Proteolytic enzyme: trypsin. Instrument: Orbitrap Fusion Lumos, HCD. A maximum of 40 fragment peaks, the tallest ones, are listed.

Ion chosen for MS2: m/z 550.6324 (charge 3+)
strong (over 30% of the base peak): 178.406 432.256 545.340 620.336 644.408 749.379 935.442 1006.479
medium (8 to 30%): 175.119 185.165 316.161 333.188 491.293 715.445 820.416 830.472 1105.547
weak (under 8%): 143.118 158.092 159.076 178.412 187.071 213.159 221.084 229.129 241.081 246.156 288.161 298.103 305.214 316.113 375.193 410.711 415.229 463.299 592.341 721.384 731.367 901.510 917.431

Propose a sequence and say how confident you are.
#1 (+304.21)-WEEADAVIVSAR (prob. 99%)

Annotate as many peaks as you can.
- y1-NH3, 158.092
- internal-SA, 159.076
- y1, 175.119
- internal-VI-CO, 185.165
- internal-AD, 187.071
- internal-VI, 213.159
- y2-NH3, 229.129
- y2, 246.156
- internal-EAD-H2O, 298.103
- cleaved tag, 305.214
- internal-EAD, 316.113
- y3-NH3, 316.161
- y3, 333.188
- y4-NH3, 415.229
- y4, 432.256
- a1, 463.299
- b1, 491.293
- y5, 545.340
- a2, 592.341
- b2, 620.336
- y6, 644.408
- y7, 715.445
- a3, 721.384
- b3-H2O, 731.367
- b3, 749.379
- b4, 820.416
- y8, 830.472
- y9, 901.510
- b5-H2O, 917.431
- b5, 935.442
- b6, 1006.479
- b7, 1105.547

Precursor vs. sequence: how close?
Calc. m/z 550.6321, error +0.5 ppm.

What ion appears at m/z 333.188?
m/z: 333.188 | Ion: y3 | Description: the last 3 residues (SAR), charge 1+

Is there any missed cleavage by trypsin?
No missed sites.

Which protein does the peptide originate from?
Ceramide synthase (TLCD3B, Q71RH2), residues 31 to 42.